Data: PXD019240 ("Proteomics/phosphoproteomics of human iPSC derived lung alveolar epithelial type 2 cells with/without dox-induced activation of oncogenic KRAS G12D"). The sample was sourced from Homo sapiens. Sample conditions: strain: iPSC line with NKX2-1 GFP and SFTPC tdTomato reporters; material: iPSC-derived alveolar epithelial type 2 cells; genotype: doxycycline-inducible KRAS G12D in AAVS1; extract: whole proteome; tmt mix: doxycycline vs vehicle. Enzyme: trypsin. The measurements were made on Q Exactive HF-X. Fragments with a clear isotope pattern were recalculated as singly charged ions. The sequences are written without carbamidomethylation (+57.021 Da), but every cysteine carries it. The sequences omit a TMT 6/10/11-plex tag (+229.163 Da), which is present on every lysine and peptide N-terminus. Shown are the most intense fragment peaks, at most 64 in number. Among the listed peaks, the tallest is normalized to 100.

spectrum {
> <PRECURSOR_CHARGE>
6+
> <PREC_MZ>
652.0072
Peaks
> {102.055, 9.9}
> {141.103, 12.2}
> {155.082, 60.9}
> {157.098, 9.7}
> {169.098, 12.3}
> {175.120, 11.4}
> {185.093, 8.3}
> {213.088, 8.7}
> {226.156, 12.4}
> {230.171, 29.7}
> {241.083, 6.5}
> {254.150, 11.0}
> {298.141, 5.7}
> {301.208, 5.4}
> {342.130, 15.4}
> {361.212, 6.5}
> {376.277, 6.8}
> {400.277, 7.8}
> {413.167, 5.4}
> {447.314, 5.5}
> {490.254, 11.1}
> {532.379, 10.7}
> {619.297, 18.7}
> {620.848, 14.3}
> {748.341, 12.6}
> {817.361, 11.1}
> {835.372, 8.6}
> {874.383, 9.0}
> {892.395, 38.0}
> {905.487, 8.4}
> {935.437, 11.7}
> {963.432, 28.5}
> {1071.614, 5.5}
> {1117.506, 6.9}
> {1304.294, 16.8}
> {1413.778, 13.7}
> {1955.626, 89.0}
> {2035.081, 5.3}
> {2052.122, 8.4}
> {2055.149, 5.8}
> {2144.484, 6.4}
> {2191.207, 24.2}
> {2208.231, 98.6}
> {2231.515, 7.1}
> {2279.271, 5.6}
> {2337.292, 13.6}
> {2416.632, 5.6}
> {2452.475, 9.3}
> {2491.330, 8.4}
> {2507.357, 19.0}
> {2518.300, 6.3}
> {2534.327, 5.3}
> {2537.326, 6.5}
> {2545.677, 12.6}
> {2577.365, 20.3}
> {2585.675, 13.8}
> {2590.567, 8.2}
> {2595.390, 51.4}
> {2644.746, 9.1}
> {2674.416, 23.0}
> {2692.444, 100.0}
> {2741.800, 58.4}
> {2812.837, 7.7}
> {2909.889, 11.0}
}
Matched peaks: 2208.231 (y16); 892.395 (b6); 230.171 (whole tag); 963.432 (b7); 2191.207 (y16-NH3); 2674.416 (y22-NH3); 2577.365 (y21-NH3); 2507.357 (y20); 619.297 (b3); 1413.778 (y10); 748.341 (b4); 935.437 (a7); 175.120 (y1); 490.254 (b2); 817.361 (b5-H2O); 254.150 (int(PGV)); 532.379 (y2); 102.055 (imm E); 874.383 (b6-H2O); 835.372 (b5); 1117.506 (b9); 361.212 (b1); 2279.271 (y17); 1071.614 (y7)
Proposed sequence: MEEESGAPGVPSGNGAPGPKGEGERPAQNEKR
Match probability: 90%
PTMs: only the fixed ones; Matched intensity: 40%; Backbone bonds with an ion: 15 of 31; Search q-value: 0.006; Organism: Homo sapiens; Neutral mass: 3906.000 Da